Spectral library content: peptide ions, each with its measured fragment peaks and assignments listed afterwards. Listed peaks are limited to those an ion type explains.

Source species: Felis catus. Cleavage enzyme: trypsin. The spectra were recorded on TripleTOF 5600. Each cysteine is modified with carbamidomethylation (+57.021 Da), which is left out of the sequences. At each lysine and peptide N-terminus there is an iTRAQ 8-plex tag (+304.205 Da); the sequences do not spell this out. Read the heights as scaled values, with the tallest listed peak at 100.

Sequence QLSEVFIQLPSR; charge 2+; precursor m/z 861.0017
1362.818:18 = b9;
1288.725:100 = y11;
1249.701:19 = b8;
1175.643:54 = y10;
1088.626:35 = y9;
1008.563:23 = b6;
959.570:28 = y8;
762.420:40 = b4;
600.345:22 = y5;
546.345:26 = b2;
472.286:19 = y4;
433.270:54 = b1;
359.210:33 = y3;
342.179:18 = y3-NH3;
305.212:18 = tag ion;
175.115:20 = y1
Confidence: 0.99

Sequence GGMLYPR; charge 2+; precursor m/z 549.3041
826.446:43 = b5;
663.371:69 = b4;
419.254:36 = b2;
362.232:24 = b1;
305.209:23 = tag ion;
272.172:46 = y2;
255.144:100 = y2-NH3;
175.117:62 = y1;
158.092:17 = y1-NH3;
136.077:58 = imm Y
Confidence: 0.95

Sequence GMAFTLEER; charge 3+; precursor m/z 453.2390
794.396:6 = y6;
711.388:6 = b4;
647.341:22 = y5;
564.315:22 = b3;
546.293:22 = y4;
536.321:5 = a3;
493.275:42 = b2;
465.278:29 = a2;
433.224:5 = y7++;
433.199:16 = y3;
362.230:100 = b1;
304.163:26 = y2;
287.138:10 = y2-NH3;
215.140:12 = int. TL;
197.128:4 = int. TL-H2O;
175.119:35 = y1;
158.092:14 = y1-NH3;
112.086:3 = imm R-NH3;
104.053:8 = imm M
Confidence: 0.99

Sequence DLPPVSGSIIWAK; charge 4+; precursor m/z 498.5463
826.488:6 = b5;
821.515:3 = y4;
727.426:5 = b4;
691.398:3 = y3-NH3;
630.372:9 = b3;
533.321:91 = b2;
522.352:22 = y2;
451.314:34 = y1;
420.237:100 = b1;
305.209:6 = tag ion;
159.092:48 = imm W
Confidence: 0.99

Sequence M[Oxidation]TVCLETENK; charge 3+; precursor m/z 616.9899
925.468:37 = b5;
906.476:61 = y5-H2O;
812.401:84 = b4;
694.394:68 = y3;
676.381:33 = y3-H2O;
652.368:79 = b3;
634.355:53 = b3-H2O;
565.365:89 = y2;
553.289:100 = b2;
535.283:32 = b2-H2O;
489.300:32 = b2-CH4SO;
451.325:68 = y1;
344.184:26 = int. LET;
305.212:58 = tag ion;
133.042:58 = imm C(cam)
Confidence: 0.99

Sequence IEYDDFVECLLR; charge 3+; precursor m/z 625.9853
1087.506:14 = b6;
940.450:45 = b5;
936.479:14 = y7;
825.417:20 = b4;
789.426:29 = y6;
690.364:100 = y5;
672.352:23 = y5-H2O;
561.320:45 = y4;
547.336:81 = b2;
418.291:56 = b1;
389.149:15 = int. VEC;
305.211:70 = tag ion;
288.203:22 = y2;
175.119:77 = y1;
158.093:14 = y1-NH3;
136.074:70 = imm Y
Confidence: 0.99